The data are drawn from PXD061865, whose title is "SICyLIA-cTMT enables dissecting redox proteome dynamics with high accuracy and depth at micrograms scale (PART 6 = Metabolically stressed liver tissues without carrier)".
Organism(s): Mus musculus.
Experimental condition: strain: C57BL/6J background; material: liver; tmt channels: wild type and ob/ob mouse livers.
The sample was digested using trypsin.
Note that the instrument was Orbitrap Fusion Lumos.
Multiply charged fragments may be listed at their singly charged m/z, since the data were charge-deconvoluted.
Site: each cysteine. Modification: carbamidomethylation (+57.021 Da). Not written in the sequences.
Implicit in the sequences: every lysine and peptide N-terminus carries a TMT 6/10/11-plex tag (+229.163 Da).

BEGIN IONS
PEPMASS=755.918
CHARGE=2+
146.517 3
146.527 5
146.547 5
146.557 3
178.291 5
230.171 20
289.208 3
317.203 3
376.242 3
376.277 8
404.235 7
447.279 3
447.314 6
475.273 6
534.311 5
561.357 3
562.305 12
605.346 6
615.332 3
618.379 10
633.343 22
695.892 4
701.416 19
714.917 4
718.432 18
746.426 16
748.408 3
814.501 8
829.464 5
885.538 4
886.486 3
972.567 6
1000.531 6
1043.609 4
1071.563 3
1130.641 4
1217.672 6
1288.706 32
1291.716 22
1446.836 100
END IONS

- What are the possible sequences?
  1. SSASAIM(ox)GNAK (99%)

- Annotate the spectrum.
  y1: 376.277
y2: 447.314
y3: 561.357
y4: 618.379
b1: 317.203
b2: 404.235
b3: 475.273
b4: 562.305
b5: 633.343
b6: 746.426
y5-CH4SO: 701.416
y6-CH4SO: 814.501
y7-CH4SO: 885.538
y8-CH4SO: 972.567
y9-CH4SO: 1043.609
y10-CH4SO: 1130.641
b5-H2O: 615.332
b7-CH4SO: 829.464
b8-CH4SO: 886.486
b9-CH4SO: 1000.531
b10-CH4SO: 1071.563
a1: 289.208
a2: 376.242
a3: 447.279
a4: 534.311
a5: 605.346
a6: 718.432
intact tag: 230.171

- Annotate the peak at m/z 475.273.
  That's b3 at m/z 475.273, in other words the first 3 residues (SSA), charge 1+.

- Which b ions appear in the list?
  b1, b2, b3, b4, b5 and b6.

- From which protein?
  Hemoglobin subunit beta-1 (Hbb-b1, P02088), residues 50 to 60; it is shared, with other genes numbering 3.